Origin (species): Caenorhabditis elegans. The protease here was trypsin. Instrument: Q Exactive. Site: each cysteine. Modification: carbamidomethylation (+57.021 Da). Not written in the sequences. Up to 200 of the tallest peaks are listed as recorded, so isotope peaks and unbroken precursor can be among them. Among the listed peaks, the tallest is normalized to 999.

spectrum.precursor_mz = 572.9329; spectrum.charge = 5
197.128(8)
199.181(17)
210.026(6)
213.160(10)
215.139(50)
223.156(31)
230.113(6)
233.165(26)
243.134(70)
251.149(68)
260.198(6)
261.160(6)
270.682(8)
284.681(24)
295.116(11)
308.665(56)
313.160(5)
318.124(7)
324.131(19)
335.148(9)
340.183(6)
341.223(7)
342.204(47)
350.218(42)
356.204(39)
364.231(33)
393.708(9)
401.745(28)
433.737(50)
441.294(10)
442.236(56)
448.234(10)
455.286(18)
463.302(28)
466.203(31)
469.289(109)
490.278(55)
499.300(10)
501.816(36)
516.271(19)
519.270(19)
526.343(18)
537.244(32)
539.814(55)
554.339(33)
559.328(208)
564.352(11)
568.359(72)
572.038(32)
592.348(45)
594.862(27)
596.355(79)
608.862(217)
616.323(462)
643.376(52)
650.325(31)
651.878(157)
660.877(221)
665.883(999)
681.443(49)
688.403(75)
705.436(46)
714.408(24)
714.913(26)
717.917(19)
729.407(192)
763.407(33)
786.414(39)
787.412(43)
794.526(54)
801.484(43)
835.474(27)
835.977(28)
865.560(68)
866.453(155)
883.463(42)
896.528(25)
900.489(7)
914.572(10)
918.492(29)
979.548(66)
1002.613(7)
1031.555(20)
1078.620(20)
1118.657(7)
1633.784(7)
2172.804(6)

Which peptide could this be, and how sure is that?
RAQLVLIAHDVNPLEIVLHLPALCR
Est. probability: 0.99
Runners-up: none in contention

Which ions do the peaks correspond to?
y2 +CR (335.148), y3 +L (448.234), y4 +A (519.270), y5 +P (616.323), y5^2 (308.665), y6 +L (729.407), y7^2 +H (433.737), y8 +L (979.548), y8^2 (490.278), y9 +V (1078.620), y9^2 (539.814), y10^2 +I (596.355), y11^2 +E (660.877), b3 +RAQ (356.204), b4 +L (469.289), b5 +V (568.359), b5^2 (284.681), b6 +L (681.443), b6^2 (341.223), b7 +I (794.526), b8 +A (865.560), b9 +H (1002.613), b9^2 (501.816), b10^2 +D (559.328), b11^2 +V (608.862), b12^2 +N (665.883), b13^2 +P (714.408), b15^2 +LE (835.474), y2-NH3 (318.124), y11-H2O^2 (651.878), a4 (441.294), int(LV) (213.160), int(LE-CO) (215.139), int(LH-CO) (223.156), int(LE) (243.134), int(LH) (251.149), int(AHD) (324.131), int(EIV) (342.204), int(VLH) (350.218), int(LHL) (364.231), int(LEIV) (455.286), int(IVLH) (463.302), int(HDVN) (466.203), b13^2 M+1 (714.913), b15^2 M+1 (835.977)

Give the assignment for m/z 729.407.
The ion at m/z 729.407 is y6, corresponding to the last 6 residues (LPALCR), charge 1+.

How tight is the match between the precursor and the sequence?
The expected m/z is 572.9327, making the error +0.4 ppm.